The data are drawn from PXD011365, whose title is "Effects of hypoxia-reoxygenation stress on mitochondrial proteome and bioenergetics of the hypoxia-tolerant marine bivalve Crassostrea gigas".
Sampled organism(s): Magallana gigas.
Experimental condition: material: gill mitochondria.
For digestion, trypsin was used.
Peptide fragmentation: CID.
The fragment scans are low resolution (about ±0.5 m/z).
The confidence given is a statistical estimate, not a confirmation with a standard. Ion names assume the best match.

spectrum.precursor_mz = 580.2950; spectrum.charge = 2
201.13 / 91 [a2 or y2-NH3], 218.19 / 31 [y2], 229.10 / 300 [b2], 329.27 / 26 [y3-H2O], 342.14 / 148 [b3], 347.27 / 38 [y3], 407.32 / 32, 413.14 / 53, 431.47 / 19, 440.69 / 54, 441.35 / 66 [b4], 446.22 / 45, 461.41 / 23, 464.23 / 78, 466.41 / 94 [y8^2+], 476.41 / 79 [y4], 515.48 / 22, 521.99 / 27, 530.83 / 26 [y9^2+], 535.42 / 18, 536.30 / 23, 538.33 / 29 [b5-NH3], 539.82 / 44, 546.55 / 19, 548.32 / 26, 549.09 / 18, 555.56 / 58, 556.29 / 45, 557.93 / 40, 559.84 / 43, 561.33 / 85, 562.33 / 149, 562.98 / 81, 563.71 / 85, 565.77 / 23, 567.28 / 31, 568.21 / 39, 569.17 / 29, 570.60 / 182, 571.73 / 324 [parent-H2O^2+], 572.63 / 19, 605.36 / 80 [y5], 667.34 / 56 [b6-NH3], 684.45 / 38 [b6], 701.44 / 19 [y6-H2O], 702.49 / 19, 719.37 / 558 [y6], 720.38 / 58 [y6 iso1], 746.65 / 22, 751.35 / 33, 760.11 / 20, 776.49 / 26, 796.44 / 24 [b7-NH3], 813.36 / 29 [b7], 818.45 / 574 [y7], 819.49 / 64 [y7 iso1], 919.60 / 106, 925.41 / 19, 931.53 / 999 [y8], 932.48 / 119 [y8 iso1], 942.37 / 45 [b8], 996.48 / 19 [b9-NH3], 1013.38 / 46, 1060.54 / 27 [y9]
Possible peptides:
- VEIVNEEEAK: confident, 99%
Mods: none; Formula: C49H82N12O20; Calculated monoisotopic mass: 1158.5768 Da; Precursor mass error: -1.2 ppm; Bond coverage: 8 of 9; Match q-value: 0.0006; Order taken from the database: A9-K10